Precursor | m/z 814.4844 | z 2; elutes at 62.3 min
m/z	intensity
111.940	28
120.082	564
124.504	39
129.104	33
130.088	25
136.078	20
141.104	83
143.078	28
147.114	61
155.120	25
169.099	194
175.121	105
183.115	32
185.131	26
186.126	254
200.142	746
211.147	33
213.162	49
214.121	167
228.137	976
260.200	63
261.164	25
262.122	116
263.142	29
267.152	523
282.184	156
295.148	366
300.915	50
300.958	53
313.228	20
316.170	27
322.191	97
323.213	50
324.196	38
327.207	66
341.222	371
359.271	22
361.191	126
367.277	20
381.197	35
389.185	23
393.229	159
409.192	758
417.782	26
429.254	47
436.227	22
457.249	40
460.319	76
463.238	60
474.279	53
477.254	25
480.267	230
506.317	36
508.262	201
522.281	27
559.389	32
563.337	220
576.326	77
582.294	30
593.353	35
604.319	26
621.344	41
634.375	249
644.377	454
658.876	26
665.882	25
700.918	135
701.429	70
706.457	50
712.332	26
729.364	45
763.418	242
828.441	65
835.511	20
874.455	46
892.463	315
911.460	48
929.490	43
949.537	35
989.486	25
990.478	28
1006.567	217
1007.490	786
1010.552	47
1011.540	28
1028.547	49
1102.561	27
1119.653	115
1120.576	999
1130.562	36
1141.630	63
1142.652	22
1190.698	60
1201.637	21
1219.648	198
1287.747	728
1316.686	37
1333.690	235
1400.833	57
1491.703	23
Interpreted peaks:
mz,ion
228.137,b2
200.142,a2
1287.747,y12
120.082,immonium F
644.377,y12(2+)
341.222,b3
1006.567,y9
282.184,LPA internal
700.918,y13(2+)
1119.653,y10
460.319,y4
260.200,y2
147.114,y1
1190.698,y11
1400.833,y13
706.457,y6
323.213,b3-H2O
324.196,b3-NH3
129.104,y1-H2O
559.389,y5
582.294,PALGNE internal
130.088,y1-NH3
359.271,y3
313.228,a3
First choice: NILPALGNEFVTVIK
Assignment confidence: very strong
Could also be: n/a
Chemical formula: C76H126N18O21 | Mass error: +12.1 ppm | Explained intensity: 37% | Backbone bonds with an ion: 11 of 14
Apparently also in the isolation window: FFNVLDEEAGLAFR, 2+, precursor 814.42. Ions: y1 175.121, b2 295.148, y2 322.191, y3 393.229, b3 409.192, y4 506.317, b4 508.262, y5 563.337, b5 621.344, y6 634.375, y7 763.418, y8 892.463, y9 1007.490, y10 1120.576, y11 1219.648, y12 1333.690

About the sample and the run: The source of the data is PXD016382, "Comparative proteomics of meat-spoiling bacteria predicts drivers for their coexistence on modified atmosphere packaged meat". The sample: material: bacterial cells; medium: meat simulation medium; time: exponential growth phase. Peptides were produced with trypsin as the protease. Instrument: Q Exactive HF-X, HCD.